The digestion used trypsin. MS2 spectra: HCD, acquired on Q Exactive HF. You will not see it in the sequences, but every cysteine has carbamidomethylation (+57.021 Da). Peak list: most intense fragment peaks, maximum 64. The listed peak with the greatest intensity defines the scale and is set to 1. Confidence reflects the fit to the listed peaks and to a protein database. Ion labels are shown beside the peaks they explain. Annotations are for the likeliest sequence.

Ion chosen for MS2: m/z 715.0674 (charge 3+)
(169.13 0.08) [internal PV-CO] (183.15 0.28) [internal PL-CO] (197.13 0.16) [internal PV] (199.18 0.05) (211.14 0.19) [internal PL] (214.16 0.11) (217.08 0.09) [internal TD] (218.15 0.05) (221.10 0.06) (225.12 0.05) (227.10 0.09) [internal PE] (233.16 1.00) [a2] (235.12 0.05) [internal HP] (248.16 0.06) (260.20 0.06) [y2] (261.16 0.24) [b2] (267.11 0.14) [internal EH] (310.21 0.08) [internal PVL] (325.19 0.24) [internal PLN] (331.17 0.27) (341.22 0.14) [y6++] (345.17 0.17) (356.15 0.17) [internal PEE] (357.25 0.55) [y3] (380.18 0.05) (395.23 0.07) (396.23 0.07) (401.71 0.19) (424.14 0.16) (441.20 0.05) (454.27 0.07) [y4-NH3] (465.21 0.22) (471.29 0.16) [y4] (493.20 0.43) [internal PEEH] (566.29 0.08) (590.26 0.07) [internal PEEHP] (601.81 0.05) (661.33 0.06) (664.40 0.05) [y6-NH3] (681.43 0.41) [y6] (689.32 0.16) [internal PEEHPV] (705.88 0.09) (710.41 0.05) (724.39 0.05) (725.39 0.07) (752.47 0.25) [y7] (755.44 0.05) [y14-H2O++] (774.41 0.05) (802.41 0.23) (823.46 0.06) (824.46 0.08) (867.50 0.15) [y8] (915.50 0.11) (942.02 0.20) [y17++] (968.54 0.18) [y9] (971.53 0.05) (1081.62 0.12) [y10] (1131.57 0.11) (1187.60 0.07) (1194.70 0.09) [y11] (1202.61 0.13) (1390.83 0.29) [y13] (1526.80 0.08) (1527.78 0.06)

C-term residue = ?
Lysine (K)

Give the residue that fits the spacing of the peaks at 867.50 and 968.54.
The residue mass of threonine (T) is 101.05, which matches the gap of 101.04.

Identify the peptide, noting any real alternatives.
IFPEEHPVLLTDAPLNPLK [99%]

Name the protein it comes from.
Actin (arp-1, Q9NA98, Caenorhabditis elegans), residues 100 to 118.